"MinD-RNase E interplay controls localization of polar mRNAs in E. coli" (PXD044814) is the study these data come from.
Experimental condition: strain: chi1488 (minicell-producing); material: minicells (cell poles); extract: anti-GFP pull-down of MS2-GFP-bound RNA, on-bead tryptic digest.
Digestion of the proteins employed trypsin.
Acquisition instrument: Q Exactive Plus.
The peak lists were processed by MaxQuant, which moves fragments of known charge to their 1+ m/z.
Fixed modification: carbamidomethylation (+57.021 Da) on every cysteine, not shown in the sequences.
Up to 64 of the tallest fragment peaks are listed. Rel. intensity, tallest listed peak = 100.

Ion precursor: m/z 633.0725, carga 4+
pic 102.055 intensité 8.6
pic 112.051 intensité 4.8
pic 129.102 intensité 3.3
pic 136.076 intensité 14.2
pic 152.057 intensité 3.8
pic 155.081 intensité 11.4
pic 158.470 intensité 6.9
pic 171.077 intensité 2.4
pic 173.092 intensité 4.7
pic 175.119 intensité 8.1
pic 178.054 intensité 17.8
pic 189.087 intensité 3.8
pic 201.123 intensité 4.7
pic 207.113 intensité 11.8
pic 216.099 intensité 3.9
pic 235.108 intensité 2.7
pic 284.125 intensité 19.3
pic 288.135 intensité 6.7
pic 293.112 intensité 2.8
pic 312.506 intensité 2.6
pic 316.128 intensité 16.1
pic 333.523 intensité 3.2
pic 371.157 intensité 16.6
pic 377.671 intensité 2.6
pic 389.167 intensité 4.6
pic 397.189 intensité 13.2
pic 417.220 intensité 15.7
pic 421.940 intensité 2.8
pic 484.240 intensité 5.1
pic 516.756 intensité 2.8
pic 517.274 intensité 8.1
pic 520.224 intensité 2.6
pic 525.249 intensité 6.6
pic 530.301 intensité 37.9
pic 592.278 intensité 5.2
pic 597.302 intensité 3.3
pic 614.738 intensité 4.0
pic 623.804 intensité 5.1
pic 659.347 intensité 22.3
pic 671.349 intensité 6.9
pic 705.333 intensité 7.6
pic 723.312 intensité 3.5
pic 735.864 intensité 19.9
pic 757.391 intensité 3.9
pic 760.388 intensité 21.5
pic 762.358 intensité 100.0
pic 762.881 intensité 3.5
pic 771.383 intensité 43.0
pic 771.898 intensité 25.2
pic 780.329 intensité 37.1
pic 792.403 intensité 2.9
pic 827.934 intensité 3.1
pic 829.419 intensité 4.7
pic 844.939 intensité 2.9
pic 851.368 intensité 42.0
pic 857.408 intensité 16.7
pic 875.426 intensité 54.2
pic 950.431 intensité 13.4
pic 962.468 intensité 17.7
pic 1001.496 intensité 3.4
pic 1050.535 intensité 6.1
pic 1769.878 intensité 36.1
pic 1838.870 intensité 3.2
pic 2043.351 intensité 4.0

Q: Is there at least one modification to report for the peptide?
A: No, none.

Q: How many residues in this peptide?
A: 22 residues in total.

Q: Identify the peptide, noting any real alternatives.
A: AYQNRPVKTPADEALDTELNQR
Est. probability: 99%

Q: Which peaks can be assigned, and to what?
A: 875.426 is y7, 771.383 is b14++, 530.301 is y4, 1769.878 is b16, 659.347 is y5, 760.388 is y6, 735.864 is b13++, 284.125 is int(PAD), 857.408 is y7-H2O, 417.220 is y3, 136.076 is immonium Y, 207.113 is a2, 102.055 is immonium E, 175.119 is y1, 671.349 is b12++, 829.419 is b7, 762.881 is b14-NH3++, 827.934 is b15++, 235.108 is b2

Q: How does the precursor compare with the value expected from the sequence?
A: The m/z should be 633.0728 in theory, so the error is -0.4 ppm.

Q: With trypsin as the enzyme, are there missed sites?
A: The peptide has 1, after K8.

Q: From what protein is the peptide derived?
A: Methyl-accepting chemotaxis protein III (trg, P05704), residues 112 to 133.

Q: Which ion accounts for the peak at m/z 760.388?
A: The peak at m/z 760.388 is the ion y6, which here means the last 6 residues (TELNQR), charge 1+.